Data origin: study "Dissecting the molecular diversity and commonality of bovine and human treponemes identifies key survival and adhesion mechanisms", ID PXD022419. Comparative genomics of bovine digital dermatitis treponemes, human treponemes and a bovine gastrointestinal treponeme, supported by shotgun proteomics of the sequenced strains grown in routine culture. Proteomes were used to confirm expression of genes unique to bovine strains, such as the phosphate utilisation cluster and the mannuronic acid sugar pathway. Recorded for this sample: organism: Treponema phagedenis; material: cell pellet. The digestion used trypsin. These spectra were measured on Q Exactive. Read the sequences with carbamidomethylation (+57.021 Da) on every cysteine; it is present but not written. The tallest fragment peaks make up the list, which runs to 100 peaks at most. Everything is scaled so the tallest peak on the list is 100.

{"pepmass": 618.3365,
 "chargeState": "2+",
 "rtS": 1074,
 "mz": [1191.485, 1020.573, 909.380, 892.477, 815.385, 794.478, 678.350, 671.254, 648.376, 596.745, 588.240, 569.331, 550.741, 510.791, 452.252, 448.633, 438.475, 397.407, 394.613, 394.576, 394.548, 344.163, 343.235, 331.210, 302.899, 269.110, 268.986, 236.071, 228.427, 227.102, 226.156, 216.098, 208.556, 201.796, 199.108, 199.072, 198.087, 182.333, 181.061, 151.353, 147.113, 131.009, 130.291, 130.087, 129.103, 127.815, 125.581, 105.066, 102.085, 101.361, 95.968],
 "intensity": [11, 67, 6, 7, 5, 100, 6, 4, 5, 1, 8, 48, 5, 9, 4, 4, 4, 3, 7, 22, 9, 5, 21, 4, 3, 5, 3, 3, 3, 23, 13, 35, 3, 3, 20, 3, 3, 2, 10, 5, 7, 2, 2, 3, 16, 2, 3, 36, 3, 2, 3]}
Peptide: SQPEPKPEPVK
Confidence: almost certain
Molecular formula: C55H90N14O18
Monoisotopic mass: 1234.6558 Da
Protein: OmpA family protein (FUT82_06060, A0A0B7GTU0)
Location: 21-31
Observed mass: 1234.658 Da
Explained peaks:
129.103 y1-H2O
130.087 y1-NH3
147.113 y1
198.087 b2-H2O
199.072 b2-NH3
199.108 internal-PE-CO
216.098 b2
226.156 internal-PK
227.102 internal-PE
343.235 y3
452.252 internal-PEPK
510.791 y9++
569.331 y5
648.376 internal-PKPEPV
678.350 internal-PEPKPE
794.478 y7
1020.573 y9